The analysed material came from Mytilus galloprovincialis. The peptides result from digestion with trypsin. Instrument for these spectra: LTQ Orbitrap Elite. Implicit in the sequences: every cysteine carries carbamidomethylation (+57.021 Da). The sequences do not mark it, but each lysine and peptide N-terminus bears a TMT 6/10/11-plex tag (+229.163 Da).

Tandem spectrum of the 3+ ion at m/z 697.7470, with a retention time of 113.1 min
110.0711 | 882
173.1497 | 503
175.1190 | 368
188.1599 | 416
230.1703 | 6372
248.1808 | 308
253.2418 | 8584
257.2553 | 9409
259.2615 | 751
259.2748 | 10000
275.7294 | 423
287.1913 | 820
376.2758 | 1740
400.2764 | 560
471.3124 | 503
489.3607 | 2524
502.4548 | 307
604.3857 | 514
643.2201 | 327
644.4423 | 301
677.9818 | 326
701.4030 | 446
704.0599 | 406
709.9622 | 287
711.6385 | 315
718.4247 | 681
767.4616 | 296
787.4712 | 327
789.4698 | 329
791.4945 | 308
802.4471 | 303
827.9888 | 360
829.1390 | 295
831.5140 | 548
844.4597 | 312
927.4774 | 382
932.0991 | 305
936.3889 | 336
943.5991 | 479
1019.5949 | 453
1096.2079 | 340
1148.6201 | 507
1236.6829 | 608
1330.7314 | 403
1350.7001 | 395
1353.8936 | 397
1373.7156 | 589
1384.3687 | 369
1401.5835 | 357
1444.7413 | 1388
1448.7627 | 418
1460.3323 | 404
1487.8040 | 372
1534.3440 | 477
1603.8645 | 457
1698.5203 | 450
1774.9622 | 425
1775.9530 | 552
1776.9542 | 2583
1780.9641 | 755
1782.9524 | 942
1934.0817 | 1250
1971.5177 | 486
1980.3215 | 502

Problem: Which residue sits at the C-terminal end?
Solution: K, lysine.

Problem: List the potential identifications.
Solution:
  GLAKDESTLNDLK: very high

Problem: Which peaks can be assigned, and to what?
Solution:
ion	m/z
y(1)	376.2758
y(2)	489.3607
y(3)	604.3857
y(4)	718.4247
y(5)	831.5140
y(7)	1019.5949
b(1)	287.1913
b(2)	400.2764
b(3)	471.3124
b(5)	943.5991
y(4)-NH3	701.4030
y(10)-NH3++	802.4471
intact tag	230.1703

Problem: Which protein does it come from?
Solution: Ubiquitin-like domain-containing protein (MGAL_10B082077, A0A8B6D7V7), residues 112 to 124; it is shared, with other genes numbering 1.

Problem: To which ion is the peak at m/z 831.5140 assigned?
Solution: Ion: y(5). m/z: 831.5140. Corresponds to the last 5 residues (LNDLK), charge 1+.

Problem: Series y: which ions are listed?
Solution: y1, y2, y3, y4, y5 and y7.